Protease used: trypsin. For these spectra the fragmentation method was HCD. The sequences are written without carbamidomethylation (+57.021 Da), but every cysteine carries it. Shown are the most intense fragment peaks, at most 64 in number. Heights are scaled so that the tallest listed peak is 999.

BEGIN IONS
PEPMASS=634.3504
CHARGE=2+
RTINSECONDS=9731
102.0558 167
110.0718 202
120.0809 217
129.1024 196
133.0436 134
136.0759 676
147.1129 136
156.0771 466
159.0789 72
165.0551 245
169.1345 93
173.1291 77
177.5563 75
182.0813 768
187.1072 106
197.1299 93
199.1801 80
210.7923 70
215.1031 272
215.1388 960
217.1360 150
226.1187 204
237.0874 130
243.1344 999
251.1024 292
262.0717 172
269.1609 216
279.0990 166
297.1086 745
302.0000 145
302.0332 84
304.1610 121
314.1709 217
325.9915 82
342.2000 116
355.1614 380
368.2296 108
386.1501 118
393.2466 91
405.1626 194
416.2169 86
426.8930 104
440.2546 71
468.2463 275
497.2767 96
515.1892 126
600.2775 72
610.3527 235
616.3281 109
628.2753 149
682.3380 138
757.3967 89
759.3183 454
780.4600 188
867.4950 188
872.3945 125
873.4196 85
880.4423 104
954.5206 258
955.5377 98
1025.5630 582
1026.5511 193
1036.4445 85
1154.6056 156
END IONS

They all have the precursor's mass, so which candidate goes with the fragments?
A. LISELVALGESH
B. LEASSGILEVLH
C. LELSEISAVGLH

Best fit: B
Totals of matched b and y ions: 2 for A, 12 for B and 5 for C.

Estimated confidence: very high, 99%
Peak labels: 102.0558 immonium E, 110.0718 immonium H, 156.0771 y1, 215.1388 a2, 243.1344 b2, 269.1609 y2, 314.1709 b3, 342.2000 int LEV, 368.2296 y3, 497.2767 y4, 610.3527 y5, 780.4600 y7, 867.4950 y8, 954.5206 y9, 1025.5630 y10, 1154.6056 y11